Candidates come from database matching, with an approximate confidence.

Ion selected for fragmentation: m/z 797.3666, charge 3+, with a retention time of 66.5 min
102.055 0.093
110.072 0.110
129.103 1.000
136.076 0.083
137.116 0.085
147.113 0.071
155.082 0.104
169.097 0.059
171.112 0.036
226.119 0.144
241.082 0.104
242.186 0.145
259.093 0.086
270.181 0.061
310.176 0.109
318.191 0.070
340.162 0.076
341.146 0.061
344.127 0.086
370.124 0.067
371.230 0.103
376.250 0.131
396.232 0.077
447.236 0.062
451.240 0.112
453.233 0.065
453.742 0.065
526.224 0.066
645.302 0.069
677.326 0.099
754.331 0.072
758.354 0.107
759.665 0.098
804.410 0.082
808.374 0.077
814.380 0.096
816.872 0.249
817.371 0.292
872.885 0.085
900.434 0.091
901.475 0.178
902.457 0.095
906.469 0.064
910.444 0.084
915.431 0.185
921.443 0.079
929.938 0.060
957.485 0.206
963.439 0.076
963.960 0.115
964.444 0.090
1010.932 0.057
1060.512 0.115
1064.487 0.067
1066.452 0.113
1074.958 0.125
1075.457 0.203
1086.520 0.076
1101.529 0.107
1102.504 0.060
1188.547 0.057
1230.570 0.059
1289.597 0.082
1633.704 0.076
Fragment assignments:
147.113 → y1
310.176 → y2
447.236 → y3
677.326 → y5
814.380 → y6
915.431 → y7
1101.529 → y9
1188.547 → y10
1289.597 → y11
645.302 → y11 2+
816.872 → y14 2+
1074.958 → y18 2+
759.665 → y19 3+
242.186 → b2
371.230 → b3
758.354 → b6
129.103 → y1-H2O
872.885 → y15-NH3 2+
1066.452 → y18-NH3 2+
963.439 → b17-H2O 2+
340.162 → int(THT)
344.127 → int(PMD)
102.055 → Imm-E
110.072 → Imm-H
136.076 → Imm-Y
817.371 → y14 2+ isotope
1075.457 → y18 2+ isotope
What it could be:
* LKEEEEPMDTSSVTHTEHYK, confident
Elemental formula: C101H156N26O39S
Calculated mass: 2389.0744 Da
Precursor mass error: +1.5 ppm
Intensity explained: 55%
Species: Homo sapiens
Order not fixed by the main ion series: P7-D9, S12-V13, T16-E17

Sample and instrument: The sample originates from Homo sapiens. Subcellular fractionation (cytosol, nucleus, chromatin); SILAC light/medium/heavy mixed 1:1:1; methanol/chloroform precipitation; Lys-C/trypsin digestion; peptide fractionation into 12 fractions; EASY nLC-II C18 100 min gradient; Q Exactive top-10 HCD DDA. Fragmentation method: HCD.